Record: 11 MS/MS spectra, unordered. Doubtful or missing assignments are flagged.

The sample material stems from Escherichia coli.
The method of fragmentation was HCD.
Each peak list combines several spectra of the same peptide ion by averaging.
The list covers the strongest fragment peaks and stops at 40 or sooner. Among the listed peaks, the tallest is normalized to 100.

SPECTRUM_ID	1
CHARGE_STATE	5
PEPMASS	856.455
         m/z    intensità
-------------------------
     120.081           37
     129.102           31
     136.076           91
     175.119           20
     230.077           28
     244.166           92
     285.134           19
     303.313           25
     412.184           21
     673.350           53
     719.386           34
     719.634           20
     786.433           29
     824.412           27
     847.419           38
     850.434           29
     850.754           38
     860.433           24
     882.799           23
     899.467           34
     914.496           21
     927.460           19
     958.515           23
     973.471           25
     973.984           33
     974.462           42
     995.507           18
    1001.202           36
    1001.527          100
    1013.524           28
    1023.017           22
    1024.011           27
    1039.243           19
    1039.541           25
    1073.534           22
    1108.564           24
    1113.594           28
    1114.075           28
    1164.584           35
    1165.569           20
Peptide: HFTLKSDVLFTFNKATLKPEGQAALDQLYSQLSNLDPK [low, 60%]
Matched peaks:
120.08	Imm-F
129.10	y1-H2O
136.08	Imm-Y
244.17	y2
285.13	b2
412.18	int(PEGQ)
673.35	y6
786.43	y7
914.50	y8
958.52	b26^3
1001.20	b27^3
1001.53	y9
1164.58	y10
1165.57	y10 isotope

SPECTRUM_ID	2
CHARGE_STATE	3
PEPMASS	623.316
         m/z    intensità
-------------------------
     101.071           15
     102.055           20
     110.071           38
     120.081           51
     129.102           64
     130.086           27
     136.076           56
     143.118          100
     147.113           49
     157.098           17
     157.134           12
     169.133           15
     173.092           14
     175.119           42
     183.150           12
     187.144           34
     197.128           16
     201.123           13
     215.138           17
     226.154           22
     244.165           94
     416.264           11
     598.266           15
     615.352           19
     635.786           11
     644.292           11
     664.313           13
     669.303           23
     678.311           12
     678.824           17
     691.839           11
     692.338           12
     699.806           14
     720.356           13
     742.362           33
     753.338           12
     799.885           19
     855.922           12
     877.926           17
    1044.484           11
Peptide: HTMDIAVEAGN[+0.9840]LAQAIGR [high, 90%]
Calculated monoisotopic mass: 1866.9258 Da; Residues whose order the peaks leave open: H1-I5, V7-L12, A13-Q14, A15-G17
Matched peaks:
101.07	Imm-Q
102.06	Imm-E
110.07	Imm-H
175.12	y1
416.26	y4
598.27	b5
615.35	y6
669.30	b6

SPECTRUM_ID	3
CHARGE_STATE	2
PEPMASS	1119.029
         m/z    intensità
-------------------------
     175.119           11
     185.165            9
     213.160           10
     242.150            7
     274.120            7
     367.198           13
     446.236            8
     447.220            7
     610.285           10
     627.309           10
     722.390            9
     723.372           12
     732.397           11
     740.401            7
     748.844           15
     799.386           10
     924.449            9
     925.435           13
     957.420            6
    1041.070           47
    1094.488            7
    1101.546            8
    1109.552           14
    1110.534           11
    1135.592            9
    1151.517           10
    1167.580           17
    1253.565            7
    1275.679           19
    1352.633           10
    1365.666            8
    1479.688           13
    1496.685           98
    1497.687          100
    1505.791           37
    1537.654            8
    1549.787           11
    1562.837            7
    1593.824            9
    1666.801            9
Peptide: GVIN[+0.9840]DAGIPFTGHTEFFEER [high, 90%]
Calculated monoisotopic mass: 2236.0437 Da; Residues whose order the peaks leave open: G1-A6, G7-I8, P9-T11, T14-E19
Matched peaks:
175.12	y1
242.15	int(AGI)
367.20	b4-H2O
610.29	b7-H2O
723.37	b8-H2O
748.84	y12^2
957.42	y7
1094.49	y8
1110.53	prec-NH3^2
1151.52	y9
1496.69	y12
1497.69	y12 isotope
1666.80	y14

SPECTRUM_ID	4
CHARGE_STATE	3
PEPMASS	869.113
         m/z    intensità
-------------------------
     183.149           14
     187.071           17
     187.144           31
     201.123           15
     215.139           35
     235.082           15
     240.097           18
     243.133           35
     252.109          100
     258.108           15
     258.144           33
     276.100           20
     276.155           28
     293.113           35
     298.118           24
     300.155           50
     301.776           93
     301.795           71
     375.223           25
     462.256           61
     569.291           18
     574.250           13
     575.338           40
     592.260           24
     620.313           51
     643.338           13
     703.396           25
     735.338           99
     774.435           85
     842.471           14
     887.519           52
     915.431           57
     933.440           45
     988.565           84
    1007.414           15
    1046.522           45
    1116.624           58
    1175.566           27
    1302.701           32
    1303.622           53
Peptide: HNPTGIDPTLEQWQTLAQLSVEK [very high, 99%]
Calculated monoisotopic mass: 2604.3184 Da; Residues whose order the peaks leave open: H1-N2, P3-I6, P8-T9, E22-K23
Matched peaks:
187.14	int(TL-CO)
201.12	int(LS)
215.14	int(TL)
235.08	b2-NH3
240.10	int(EQ-H2O)
243.13	int(LE)
252.11	b2
258.11	int(EQ)
258.14	y2-H2O
276.16	y2
375.22	y3
462.26	y4
569.29	int(PTLEQ)
575.34	y5
620.31	b6
643.34	y11-NH3^2
703.40	y6
735.34	b7
774.44	y7
887.52	y8
915.43	b9-H2O
933.44	b9
988.57	y9
1046.52	b10
1116.62	y10
1175.57	b11
1302.70	y11
1303.62	b12

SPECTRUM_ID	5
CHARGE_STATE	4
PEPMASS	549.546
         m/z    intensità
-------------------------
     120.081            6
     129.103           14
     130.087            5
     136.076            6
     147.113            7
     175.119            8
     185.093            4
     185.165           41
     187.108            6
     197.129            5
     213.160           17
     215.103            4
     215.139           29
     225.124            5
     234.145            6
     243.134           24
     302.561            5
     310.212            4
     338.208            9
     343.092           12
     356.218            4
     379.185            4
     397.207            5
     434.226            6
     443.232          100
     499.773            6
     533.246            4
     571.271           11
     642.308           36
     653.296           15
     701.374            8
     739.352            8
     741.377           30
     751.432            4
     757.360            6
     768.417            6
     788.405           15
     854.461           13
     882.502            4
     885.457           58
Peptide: GLRAFAAM[+15.9949]HKELIVASSYSK [high, 90%]
Calculated monoisotopic mass: 2194.1569 Da; Residues whose order the peaks leave open: G1-L12
Matched peaks:
120.08	Imm-F
129.10	y1-H2O
130.09	y1-NH3
136.08	Imm-Y
147.11	y1
234.15	y2
338.21	int(ELI-H2O)
356.22	int(ELI)
397.21	y3
571.27	y5
642.31	y6
741.38	y7
854.46	y8

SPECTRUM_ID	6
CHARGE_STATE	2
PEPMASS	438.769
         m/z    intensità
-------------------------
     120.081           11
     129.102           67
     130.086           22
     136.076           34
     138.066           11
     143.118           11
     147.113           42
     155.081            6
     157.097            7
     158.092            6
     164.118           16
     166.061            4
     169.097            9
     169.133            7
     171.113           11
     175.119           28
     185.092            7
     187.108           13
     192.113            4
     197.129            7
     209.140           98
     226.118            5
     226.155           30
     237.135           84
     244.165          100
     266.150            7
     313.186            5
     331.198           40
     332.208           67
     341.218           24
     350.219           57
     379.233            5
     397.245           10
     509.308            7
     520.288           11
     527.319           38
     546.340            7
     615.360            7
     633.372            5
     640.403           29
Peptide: HVIPVSPK [very high, 99%]
Calculated monoisotopic mass: 875.5229 Da; Residues whose order the peaks leave open: H1-V2, P4-V5
Matched peaks:
129.10	y1-H2O
130.09	y1-NH3
147.11	y1
157.10	int(SP-CO)
169.10	int(VS-H2O)
169.13	int(PV-CO)
185.09	int(SP)
187.11	int(VS)
197.13	int(PV)
209.14	a2
226.16	y2-H2O
237.14	b2
244.17	y2
313.19	y3-H2O
331.20	y3
332.21	b3-H2O
350.22	b3
397.25	int(IPVS)
509.31	y5-H2O
527.32	y5
546.34	b5
615.36	b6-H2O
633.37	b6
640.40	y6

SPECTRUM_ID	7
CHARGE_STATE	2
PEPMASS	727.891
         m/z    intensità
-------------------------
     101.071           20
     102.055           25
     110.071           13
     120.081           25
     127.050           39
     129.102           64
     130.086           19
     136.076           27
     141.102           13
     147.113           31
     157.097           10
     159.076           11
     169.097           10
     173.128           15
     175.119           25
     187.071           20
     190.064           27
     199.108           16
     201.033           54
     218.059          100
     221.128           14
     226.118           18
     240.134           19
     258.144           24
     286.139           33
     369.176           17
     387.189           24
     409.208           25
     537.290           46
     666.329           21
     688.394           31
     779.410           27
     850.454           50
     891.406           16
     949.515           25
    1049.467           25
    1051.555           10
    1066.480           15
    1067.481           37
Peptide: GVTFTVAIEPQHR [very high, 99%]
Calculated monoisotopic mass: 1453.7678 Da; Residues whose order the peaks leave open: G1-V2, F4-T5, P10-H12
Matched peaks:
101.07	Imm-Q
102.06	Imm-E
110.07	Imm-H
120.08	Imm-F
129.10	a2
157.10	b2
175.12	y1
240.13	b3-H2O
258.14	b3
537.29	y4
666.33	y5
779.41	y6
850.45	y7
949.52	y8

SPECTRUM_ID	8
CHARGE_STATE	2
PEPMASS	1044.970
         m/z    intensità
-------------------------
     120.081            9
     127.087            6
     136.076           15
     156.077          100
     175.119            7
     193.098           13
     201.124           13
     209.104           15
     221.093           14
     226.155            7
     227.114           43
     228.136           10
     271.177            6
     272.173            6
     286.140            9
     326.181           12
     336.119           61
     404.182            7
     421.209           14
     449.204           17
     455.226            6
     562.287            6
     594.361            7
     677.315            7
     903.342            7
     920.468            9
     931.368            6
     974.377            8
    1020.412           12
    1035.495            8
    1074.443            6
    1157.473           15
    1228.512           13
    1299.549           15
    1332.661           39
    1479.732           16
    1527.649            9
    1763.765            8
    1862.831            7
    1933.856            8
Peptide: GYDILDLAAHC[+57.0215]EFEEVAH [very high, 99%]
Calculated monoisotopic mass: 2087.9259 Da; Residues whose order the peaks leave open: G1-Y2, C11-E14
Matched peaks:
120.08	Imm-F
136.08	Imm-Y
156.08	y1
193.10	a2
209.10	y2-H2O
221.09	b2
227.11	y2
326.18	y3
336.12	b3
421.21	a4
449.20	b4
455.23	y4
562.29	b5
677.32	b6
1020.41	y8
1157.47	y9
1228.51	y10
1299.55	y11
1527.65	y13
1763.77	b15
1862.83	b16
1933.86	b17

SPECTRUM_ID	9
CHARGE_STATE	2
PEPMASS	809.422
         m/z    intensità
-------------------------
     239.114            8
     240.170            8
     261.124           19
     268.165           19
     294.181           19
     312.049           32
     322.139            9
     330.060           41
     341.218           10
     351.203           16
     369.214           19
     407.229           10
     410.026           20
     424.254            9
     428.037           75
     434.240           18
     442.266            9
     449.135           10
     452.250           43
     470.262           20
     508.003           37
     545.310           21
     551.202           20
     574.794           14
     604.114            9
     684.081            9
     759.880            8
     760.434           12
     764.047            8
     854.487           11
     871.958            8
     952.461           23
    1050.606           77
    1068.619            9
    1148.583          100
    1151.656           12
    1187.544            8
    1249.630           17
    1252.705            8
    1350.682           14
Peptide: GPLTTPVGGGIRS[+79.9663]LNV [high, 90%]
Calculated monoisotopic mass: 1616.8287 Da; Residues whose order the peaks leave open: G1-L3, P6-V7, G8-V16
Matched peaks:
240.17	a3
268.17	b3
341.22	a4
351.20	b4-H2O
369.21	b4
442.27	a5
452.25	b5-H2O
470.26	b5
545.31	b12-NH3^2
574.79	y11^2
760.43	prec-H3PO4^2
854.49	y9-H3PO4
952.46	y9
1050.61	y11-H3PO4
1148.58	y11
1151.66	y12-H3PO4
1249.63	y12
1252.71	y13-H3PO4
1350.68	y13

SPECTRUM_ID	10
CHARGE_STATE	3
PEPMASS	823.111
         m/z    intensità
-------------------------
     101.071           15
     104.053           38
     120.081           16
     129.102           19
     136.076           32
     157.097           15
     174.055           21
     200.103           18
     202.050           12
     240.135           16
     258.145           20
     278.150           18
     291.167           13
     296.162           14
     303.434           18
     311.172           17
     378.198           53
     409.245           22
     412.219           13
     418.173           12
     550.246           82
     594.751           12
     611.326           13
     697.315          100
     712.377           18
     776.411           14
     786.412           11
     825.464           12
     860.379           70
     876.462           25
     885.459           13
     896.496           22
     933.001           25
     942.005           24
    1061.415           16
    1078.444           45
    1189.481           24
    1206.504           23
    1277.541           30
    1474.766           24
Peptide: HIYAQVIAPNGSEVLVAASTVEKA [low, 60%]
Matched peaks:
101.07	Imm-Q
136.08	Imm-Y
712.38	b6
776.41	y8
786.41	y16^2
825.46	b7
896.50	b8
1474.77	y15

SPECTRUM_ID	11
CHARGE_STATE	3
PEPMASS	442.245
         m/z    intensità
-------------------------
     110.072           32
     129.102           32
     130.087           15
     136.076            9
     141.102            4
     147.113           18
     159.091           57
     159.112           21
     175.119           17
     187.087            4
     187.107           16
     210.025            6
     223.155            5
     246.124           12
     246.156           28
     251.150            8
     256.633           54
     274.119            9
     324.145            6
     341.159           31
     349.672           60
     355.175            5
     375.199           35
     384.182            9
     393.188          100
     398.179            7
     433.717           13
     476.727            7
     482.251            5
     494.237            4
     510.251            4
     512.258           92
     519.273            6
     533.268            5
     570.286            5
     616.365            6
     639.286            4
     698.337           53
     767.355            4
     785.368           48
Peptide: HLENSKNELIK [high, 90%]
Calculated monoisotopic mass: 1323.7147 Da; Residues whose order the peaks leave open: H1-L2, E3-N4, S5-K6, N7-E8
Matched peaks:
110.07	Imm-H
129.10	y1-H2O
130.09	y1-NH3
147.11	y1
223.16	a2
251.15	b2
476.73	b8^2
494.24	b4
533.27	b9^2
616.37	y5